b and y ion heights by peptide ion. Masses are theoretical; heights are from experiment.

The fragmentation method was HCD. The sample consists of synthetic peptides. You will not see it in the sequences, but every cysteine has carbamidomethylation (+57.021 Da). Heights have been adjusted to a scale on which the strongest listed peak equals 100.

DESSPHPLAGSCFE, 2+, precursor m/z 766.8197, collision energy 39
148.060 : 89.1% y1+
245.077 : 95.6% b2+
295.129 : 100.0% y2+
332.109 : 16.3% b3+
419.141 : 8.3% b4+
455.159 : 6.9% y3+
496.228 : 1.6% b10++
516.194 : 6.3% b5+
599.213 : 2.1% y5+
653.253 : 87.7% b6+
750.305 : 11.2% b7+
863.389 : 28.1% b8+
880.387 : 8.8% y8+
934.427 : 18.9% b9+
991.448 : 13.3% b10+
1017.446 : 2.1% y9+
1078.480 : 13.4% b11+
1238.511 : 4.4% b12+

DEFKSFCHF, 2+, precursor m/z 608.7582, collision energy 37
166.086 : 100.0% y1+
245.077 : 52.4% b2+
303.145 : 47.6% y2+
463.176 : 16.9% y3+
697.276 : 44.6% y5+
825.371 : 25.8% y6+

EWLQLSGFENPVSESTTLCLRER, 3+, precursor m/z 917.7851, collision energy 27
175.119 : 4.2% y1+
316.129 : 22.0% b2+
429.213 : 6.8% b3+
557.272 : 5.3% b4+
670.356 : 9.4% b5+
774.396 : 9.5% y13++
831.417 : 6.1% y14++
895.939 : 17.5% y15++
969.473 : 11.6% y16++
997.984 : 42.7% y17++
1041.500 : 100.0% y18++
1098.042 : 54.1% y19++
1162.071 : 28.5% y20++
1218.613 : 13.4% y21++
1487.717 : 98.1% b13+

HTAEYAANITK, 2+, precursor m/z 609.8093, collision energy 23
147.113 : 10.8% y1+
239.114 : 93.1% b2+
248.160 : 26.1% y2+
310.151 : 7.3% b3+
361.245 : 3.7% y3+
429.691 : 4.0% b8++
439.194 : 14.8% b4+
475.287 : 6.7% y4+
486.233 : 6.4% b9++
536.757 : 10.7% b10++
541.280 : 4.1% y10++
546.325 : 5.6% y5+
602.257 : 7.5% b5+
617.362 : 8.9% y6+
673.294 : 4.4% b6+
744.331 : 7.6% b7+
780.425 : 13.9% y7+
858.374 : 16.8% b8+
909.468 : 14.7% y8+
971.458 : 20.6% b9+
980.505 : 100.0% y9+
1072.506 : 7.5% b10+
1081.552 : 57.0% y10+

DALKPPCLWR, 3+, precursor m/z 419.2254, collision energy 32
175.119 : 8.4% y1+
187.071 : 14.5% b2+
317.660 : 0.5% y4++
361.198 : 12.3% y2+
366.187 : 18.0% y5++
414.713 : 100.0% y6++
474.282 : 17.0% y3+
478.760 : 15.4% y7++
525.303 : 2.2% b5+
634.313 : 10.4% y4+
731.366 : 40.2% y5+
828.419 : 60.8% y6+
956.513 : 0.4% y7+

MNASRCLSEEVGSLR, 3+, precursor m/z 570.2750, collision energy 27
175.119 : 5.7% y1+
246.091 : 22.9% b2+
266.166 : 3.9% y5++
288.203 : 2.8% y2+
317.128 : 6.3% b3+
360.649 : 2.5% b6++
375.235 : 6.4% y3+
417.191 : 2.2% b7++
432.257 : 72.1% y4+
460.707 : 3.9% b8++
525.229 : 4.1% b9++
531.325 : 38.3% y5+
560.261 : 1.9% b5+
589.750 : 10.1% b10++
653.333 : 3.7% y11++
660.367 : 28.6% y6+
696.849 : 28.1% y12++
720.292 : 3.8% b6+
732.367 : 84.8% y13++
789.389 : 100.0% y14++
833.376 : 7.8% b7+
876.442 : 18.7% y8+
920.408 : 5.9% b8+
989.526 : 1.1% y9+
1049.450 : 6.7% b9+
1178.493 : 9.8% b10+

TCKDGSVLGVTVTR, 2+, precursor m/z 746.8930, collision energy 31
175.119 : 15.1% y1+
262.086 : 46.4% b2+
276.167 : 9.3% y2+
375.235 : 7.0% y3+
390.181 : 7.6% b3+
476.283 : 21.5% y4+
505.208 : 25.7% b4+
562.229 : 3.0% b5+
575.351 : 7.9% y5+
616.354 : 65.2% y12++
632.373 : 51.2% y6+
649.261 : 4.5% b6+
696.369 : 21.8% y13++
745.457 : 59.9% y7+
748.329 : 12.2% b7+
844.525 : 30.1% y8+
861.413 : 10.3% b8+
931.557 : 20.5% y9+
988.579 : 65.3% y10+
1017.503 : 7.5% b10+
1103.605 : 100.0% y11+
1231.700 : 41.6% y12+

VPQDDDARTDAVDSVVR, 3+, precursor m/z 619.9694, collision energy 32
175.119 : 12.8% y1+
197.128 : 9.9% b2+
230.648 : 0.2% y4++
274.187 : 1.8% y2+
288.161 : 0.3% y5++
325.187 : 1.7% b3+
337.695 : 0.5% y6++
373.256 : 1.5% y3+
440.214 : 1.1% b4+
449.207 : 0.2% b8++
460.288 : 27.2% y4+
557.244 : 1.2% b10++
559.302 : 2.2% y10++
575.315 : 12.6% y5+
592.763 : 2.8% b11++
594.820 : 100.0% y11++
652.334 : 14.6% y12++
670.268 : 4.3% b6+
674.383 : 2.9% y6+
699.810 : 0.5% b13++
709.847 : 16.3% y13++
743.326 : 0.9% b14++
745.420 : 10.0% y7+
767.361 : 61.9% y14++
792.860 : 0.6% b15++
831.390 : 64.0% y15++
860.447 : 1.4% y8+
879.916 : 30.3% y16++
961.495 : 2.2% y9+

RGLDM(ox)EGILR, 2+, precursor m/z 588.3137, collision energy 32
175.119 : 63.2% y1+
288.203 : 4.1% y2+
327.214 : 3.4% b3+
359.663 : 2.5% b6++
388.174 : 6.8% b7++
425.210 : 11.7% y7++
442.241 : 100.0% b4+
444.716 : 1.8% b8++
458.309 : 32.3% y4+
587.351 : 7.0% y5+
718.319 : 11.2% b6+
734.387 : 31.5% y6+
775.340 : 11.5% b7+
849.413 : 2.3% y7+
888.424 : 21.3% b8+
962.498 : 1.0% y8+
1001.508 : 14.0% b9+
1019.519 : 8.9% y9+